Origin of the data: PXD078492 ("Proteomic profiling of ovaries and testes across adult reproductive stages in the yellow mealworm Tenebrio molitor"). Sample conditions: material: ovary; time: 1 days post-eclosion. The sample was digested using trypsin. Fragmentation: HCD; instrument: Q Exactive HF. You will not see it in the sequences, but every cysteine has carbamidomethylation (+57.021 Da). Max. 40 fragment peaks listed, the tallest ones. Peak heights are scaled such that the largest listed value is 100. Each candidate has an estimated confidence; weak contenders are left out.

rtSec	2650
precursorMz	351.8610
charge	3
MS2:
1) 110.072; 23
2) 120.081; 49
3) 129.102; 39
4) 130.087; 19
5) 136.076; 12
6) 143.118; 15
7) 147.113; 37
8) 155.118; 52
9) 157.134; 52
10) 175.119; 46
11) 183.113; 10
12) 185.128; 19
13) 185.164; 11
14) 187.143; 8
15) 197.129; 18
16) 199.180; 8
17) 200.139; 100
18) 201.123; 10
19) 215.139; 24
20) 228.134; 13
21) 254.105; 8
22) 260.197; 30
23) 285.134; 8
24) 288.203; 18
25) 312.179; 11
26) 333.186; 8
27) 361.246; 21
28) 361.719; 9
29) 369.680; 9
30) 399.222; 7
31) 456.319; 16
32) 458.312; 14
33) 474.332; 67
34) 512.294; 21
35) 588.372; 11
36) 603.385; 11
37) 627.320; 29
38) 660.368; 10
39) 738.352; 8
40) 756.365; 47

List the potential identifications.
* LAIEDSLHR	confident, 99%

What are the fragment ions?
110.072 (immonium H) | 157.134 (a2) | 175.119 (y1) | 185.128 (b2) | 312.179 (y2) | 369.680 (y6-H2O 2+) | 512.294 (y4) | 627.320 (y5) | 738.352 (y6-H2O) | 756.365 (y6)

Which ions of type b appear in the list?
b2.

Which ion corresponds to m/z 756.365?
For m/z 756.365, the assignment is y6: the last 6 residues (EDSLHR), charge 1+.